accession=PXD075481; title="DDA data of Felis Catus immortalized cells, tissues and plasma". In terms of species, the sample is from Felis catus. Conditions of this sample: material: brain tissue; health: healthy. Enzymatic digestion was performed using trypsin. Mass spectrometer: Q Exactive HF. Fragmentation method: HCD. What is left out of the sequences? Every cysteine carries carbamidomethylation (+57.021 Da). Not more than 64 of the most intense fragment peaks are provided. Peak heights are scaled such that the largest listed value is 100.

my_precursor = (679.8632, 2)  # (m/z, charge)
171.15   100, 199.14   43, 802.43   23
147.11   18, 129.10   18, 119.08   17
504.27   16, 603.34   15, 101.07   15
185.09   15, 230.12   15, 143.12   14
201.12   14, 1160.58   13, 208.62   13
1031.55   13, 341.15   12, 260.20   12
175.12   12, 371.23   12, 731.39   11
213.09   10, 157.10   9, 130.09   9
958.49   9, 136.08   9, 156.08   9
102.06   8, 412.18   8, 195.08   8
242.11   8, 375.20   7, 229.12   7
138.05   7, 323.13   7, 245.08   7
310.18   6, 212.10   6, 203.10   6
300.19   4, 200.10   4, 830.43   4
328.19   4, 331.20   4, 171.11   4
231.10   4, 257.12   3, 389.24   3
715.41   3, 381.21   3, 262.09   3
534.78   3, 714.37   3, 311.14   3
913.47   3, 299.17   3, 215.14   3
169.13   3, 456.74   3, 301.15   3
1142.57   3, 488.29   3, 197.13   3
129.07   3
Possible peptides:
1. VVETQAQVDELK (99%)
Modified residues: none
Monoisotopic mass: 1357.7089 Da
Precursor mass error: +2.2 ppm
Explained intensity: 68%
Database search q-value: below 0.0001
Observed mass: 1357.712 Da
Residues whose order the peaks leave open: T4-Q5
Annotated peaks:
171.15 a2
199.14 b2
802.43 y7
147.11 y1
129.10 y1-18
504.27 y4
603.34 y5
101.07 imm Q
230.12 internal TQ
201.12 internal VE-28
1160.58 y10
1031.55 y9
260.20 y2
371.23 y3-18
731.39 y6
213.09 internal ET-18
130.09 y1-17
102.06 imm E
229.12 internal VE
245.08 internal DE
310.18 b3-18
212.10 internal TQ-18
203.10 internal ET-28
300.19 a3
200.10 internal QA
328.19 b3
231.10 internal ET
389.24 y3
714.37 y6-17
913.47 y8-17
299.17 internal AQV
456.74 y8-18^2
301.15 internal TQA
1142.57 y10-18